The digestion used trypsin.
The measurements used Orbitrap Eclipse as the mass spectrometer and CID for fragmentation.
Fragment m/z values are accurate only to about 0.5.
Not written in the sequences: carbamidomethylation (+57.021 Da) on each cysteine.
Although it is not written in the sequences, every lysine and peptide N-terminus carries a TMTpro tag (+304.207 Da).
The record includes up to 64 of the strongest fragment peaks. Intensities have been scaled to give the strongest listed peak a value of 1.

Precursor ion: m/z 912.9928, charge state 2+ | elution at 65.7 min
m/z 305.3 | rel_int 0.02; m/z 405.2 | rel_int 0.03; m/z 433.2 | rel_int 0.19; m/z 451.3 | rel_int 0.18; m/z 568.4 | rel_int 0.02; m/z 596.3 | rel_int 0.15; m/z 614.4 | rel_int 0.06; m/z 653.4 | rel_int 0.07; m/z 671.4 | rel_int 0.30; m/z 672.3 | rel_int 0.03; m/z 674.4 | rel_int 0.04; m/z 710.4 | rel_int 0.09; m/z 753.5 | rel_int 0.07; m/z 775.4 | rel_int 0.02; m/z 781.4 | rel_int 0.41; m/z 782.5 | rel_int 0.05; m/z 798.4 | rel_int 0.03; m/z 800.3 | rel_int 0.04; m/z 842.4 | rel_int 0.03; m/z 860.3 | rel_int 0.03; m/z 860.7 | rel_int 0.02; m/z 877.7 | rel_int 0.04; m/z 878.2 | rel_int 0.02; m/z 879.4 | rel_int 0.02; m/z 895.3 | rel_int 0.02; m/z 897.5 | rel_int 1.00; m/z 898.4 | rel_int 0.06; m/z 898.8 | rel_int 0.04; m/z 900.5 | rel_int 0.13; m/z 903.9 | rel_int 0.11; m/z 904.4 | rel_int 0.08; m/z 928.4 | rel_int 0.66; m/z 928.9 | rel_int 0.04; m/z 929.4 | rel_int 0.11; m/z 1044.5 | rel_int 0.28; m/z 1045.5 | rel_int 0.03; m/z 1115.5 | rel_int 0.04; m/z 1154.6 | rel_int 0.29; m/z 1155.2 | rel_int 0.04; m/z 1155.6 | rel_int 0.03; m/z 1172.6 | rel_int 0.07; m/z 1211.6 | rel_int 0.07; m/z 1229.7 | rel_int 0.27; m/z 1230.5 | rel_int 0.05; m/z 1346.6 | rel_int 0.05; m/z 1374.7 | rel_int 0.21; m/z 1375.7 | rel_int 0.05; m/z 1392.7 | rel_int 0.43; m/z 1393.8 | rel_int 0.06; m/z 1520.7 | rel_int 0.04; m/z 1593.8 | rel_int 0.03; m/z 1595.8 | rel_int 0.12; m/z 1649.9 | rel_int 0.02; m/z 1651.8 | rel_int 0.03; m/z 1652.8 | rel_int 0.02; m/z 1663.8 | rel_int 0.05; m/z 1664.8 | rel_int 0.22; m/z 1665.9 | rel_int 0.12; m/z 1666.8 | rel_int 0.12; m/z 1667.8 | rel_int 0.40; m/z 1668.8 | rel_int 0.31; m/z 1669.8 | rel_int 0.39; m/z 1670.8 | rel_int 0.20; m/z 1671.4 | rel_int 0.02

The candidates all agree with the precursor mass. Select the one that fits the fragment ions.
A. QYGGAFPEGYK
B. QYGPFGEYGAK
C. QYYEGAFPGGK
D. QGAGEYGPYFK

A
How many b and y ions match? 19 for A, 10 for B, 7 for C and 4 for D.

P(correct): 0.99
Fragment ions:
- 451.3: y1
- 614.4: y2
- 671.4: y3
- 800.3: y4
- 897.5: y5
- 1044.5: y6
- 1115.5: y7
- 1172.6: y8
- 1229.7: y9
- 1392.7: y10
- 433.2: b1
- 596.3: b2
- 710.4: b4
- 781.4: b5
- 928.4: b6
- 1154.6: b8
- 1211.6: b9
- 1374.7: b10
- 405.2: a1
- 568.4: a2
- 900.5: a6
- 1346.6: a10
- 903.9: prec-18^2
- 672.3: y3 M+1
- 898.4: y5 M+1
- 1045.5: y6 M+1
- 1230.5: y9 M+1
- 1393.8: y10 M+1